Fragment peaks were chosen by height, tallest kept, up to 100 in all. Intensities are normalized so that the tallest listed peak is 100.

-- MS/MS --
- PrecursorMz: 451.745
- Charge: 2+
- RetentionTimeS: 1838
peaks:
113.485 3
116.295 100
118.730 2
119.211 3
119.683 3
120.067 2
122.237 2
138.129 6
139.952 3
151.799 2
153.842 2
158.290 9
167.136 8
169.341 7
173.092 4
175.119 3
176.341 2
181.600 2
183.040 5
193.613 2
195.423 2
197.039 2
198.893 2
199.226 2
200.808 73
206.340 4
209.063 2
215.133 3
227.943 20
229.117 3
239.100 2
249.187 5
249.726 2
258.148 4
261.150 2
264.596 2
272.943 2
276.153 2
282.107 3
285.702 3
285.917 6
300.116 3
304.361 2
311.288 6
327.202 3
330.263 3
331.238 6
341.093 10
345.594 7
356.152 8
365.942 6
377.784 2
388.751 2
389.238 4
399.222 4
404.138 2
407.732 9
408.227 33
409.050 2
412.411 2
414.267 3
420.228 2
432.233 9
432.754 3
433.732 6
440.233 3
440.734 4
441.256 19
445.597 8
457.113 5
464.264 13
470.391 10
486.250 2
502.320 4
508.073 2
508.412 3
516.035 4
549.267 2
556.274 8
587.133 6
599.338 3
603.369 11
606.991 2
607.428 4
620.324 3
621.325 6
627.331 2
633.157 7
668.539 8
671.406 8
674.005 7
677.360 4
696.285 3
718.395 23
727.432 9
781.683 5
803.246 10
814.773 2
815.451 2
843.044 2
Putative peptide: SPDTILQ[Deamidated]K
Confidence in the match: highly likely
Mods: deamidation on Q7
Formula: C39H67N9O15
Monoisotopic mass: 901.4757 Da
Explained intensity: 14%
Backbone bonds with an ion: 6 of 7
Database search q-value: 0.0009
Protein: Eukaryotic translation initiation factor 2 subunit 2 (733143, Q0ZB78)
Protein's organism: Bombyx mori
Peak assignments: 276.153: y2+ | 282.107: b3-H2O+ | 300.116: b3+ | 389.238: y3+ | 399.222: y7-H2O++ | 408.227: y7++ | 502.320: y4+ | 599.338: a6+ | 603.369: y5+ | 627.331: b6+ | 718.395: y6+ | 815.451: y7+

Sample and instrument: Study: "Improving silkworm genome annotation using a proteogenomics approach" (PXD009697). Sampled organism(s): Bombyx mori. Cleaved with trypsin. Instrument | LTQ Orbitrap.